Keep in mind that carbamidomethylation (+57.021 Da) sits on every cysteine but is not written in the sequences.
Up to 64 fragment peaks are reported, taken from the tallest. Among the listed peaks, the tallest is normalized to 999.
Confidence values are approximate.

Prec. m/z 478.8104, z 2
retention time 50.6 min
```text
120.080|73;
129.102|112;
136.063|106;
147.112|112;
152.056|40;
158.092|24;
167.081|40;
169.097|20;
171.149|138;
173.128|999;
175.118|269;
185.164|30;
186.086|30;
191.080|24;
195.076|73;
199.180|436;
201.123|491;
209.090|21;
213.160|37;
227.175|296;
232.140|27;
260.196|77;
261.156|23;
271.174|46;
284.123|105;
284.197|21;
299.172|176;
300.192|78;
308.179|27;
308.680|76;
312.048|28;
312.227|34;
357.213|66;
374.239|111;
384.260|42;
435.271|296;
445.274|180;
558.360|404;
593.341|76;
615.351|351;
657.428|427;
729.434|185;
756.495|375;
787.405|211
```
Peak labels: 147.112 y1 +K; 260.196 y2 +I; 374.239 y3 +N; 445.274 y4 +A; 558.360 y5 +L; 657.428 y6 +V; 756.495 y7 +V; 201.123 b2 +SL; 300.192 b3 +V; 129.102 y1-H2O; 357.213 y3-NH3; 173.128 a2; 158.092 int(AN-CO); 185.164 int(LV-CO); 186.086 int(AN); 213.160 int(LV); 284.197 int(VLA); 299.172 int(LAN); 312.227 int(LVV)
Proposed peptide: SLVVLANIK
Assignment confidence: almost certain
Molecular formula: C44H81N11O12 | Theoretical neutral mass: 955.6066 Da | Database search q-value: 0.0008 | Species: Homo sapiens | Measured neutral mass: 955.606 Da | Specificity: one end was not made by the enzyme

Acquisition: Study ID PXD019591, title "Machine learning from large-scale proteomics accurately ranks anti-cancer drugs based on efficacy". The material is from Homo sapiens. Sample details: material: cancer cell line. Protein digestion was performed with trypsin. Instrument for these spectra: Q Exactive Plus.